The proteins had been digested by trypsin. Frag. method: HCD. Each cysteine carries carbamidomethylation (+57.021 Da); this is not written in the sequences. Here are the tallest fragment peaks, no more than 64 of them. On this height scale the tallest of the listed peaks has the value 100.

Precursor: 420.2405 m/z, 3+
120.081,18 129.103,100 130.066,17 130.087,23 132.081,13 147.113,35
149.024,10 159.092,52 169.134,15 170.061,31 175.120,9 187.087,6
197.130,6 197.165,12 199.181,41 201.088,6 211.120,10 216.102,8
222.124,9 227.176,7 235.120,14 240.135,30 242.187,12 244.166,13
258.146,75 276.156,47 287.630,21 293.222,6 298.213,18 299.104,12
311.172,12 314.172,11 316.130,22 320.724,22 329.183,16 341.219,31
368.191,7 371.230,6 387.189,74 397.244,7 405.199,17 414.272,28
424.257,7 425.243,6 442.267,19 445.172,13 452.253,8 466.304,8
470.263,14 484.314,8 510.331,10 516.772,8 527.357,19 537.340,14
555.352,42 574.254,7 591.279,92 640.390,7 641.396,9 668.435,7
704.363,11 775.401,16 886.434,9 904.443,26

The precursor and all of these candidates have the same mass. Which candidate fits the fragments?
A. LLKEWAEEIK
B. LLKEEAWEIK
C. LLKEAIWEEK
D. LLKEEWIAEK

C, peptide LLKEAIWEEK.

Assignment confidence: 0.99
Peak identities:
ion	m/z
y1-H2O	129.103
y1-NH3	130.087
y1	147.113
imm(W)	159.092
b3-H2O 2+	169.134
a2	199.181
EA internal	201.088
b2	227.176
LK internal	242.187
y2-H2O	258.146
y2	276.156
y4-NH3 2+	287.630
KEA-H2O internal	311.172
EAI internal	314.172
WE internal	316.130
KEA internal	329.183
LKE internal	371.230
y3-H2O	387.189
y3	405.199
LKEA internal	442.267
WEE internal	445.172
b4-H2O	466.304
b4	484.314
y8 2+	516.772
a5	527.357
b5-H2O	537.340
b5	555.352
y4-NH3	574.254
y4	591.279
b6	668.435
y5	704.363
y6	775.401
y7-H2O	886.434
y7	904.443